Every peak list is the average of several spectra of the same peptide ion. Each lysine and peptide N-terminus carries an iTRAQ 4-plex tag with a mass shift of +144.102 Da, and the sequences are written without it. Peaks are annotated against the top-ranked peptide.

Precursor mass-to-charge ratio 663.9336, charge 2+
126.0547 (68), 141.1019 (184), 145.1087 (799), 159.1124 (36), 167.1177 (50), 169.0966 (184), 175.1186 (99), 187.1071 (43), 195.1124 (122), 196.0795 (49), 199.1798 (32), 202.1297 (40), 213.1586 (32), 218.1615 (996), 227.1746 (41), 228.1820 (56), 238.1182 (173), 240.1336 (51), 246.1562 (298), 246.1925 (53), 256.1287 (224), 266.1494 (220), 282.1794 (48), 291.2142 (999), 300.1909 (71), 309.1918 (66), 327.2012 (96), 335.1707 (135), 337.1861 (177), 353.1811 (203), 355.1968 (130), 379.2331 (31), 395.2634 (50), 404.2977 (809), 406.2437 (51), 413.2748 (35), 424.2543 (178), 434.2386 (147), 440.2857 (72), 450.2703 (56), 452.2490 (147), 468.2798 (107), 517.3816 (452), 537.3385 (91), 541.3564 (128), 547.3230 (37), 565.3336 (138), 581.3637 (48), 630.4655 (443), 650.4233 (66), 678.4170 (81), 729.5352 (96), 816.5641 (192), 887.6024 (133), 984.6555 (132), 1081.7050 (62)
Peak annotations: 291.21 -> y1 +K, 404.30 -> y2 +L, 517.38 -> y3 +L, 630.47 -> y4 +L, 729.54 -> y5 +V, 816.56 -> y6 +S, 887.60 -> y7 +A, 984.66 -> y8 +P, 1081.71 -> y9 +P, 541.36 -> y9 2+, 246.16 -> b1 +T, 218.16 -> a1, 141.10 -> int(PA-CO), 159.11 -> int(SV-CO), 167.12 -> int(PP-CO), 169.10 -> int(PA), 187.11 -> int(SV), 195.11 -> int(PP), 199.18 -> int(LL-CO), 213.16 -> int(VL), 227.17 -> int(LL), 238.12 -> int(PAS-H2O), 256.13 -> int(PAS), 266.15 -> int(PPA), 282.18 -> int(SVL-H2O), 300.19 -> int(SVL), 353.18 -> int(PPAS), 355.20 -> int(PASV), 413.27 -> int(SVLL), 452.25 -> int(PPASV), 468.28 -> int(PASVL), 565.33 -> int(PPASVL), 581.36 -> int(PASVLL), 145.11 -> tag ion
Candidate sequences:
1. TPPASVLLLK 99%
Modifications: only the fixed ones; Elemental formula: C57[13C]6H111N13[15N]2O15; Protein match: Large ribosomal subunit protein uL11c (RPL11, Q9MAP3); Protein positions: 141-150; Taxon: Arabidopsis thaliana; Stretches of unproven order: none

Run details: The biological material was derived from Arabidopsis thaliana. For these spectra the fragmentation method was HCD.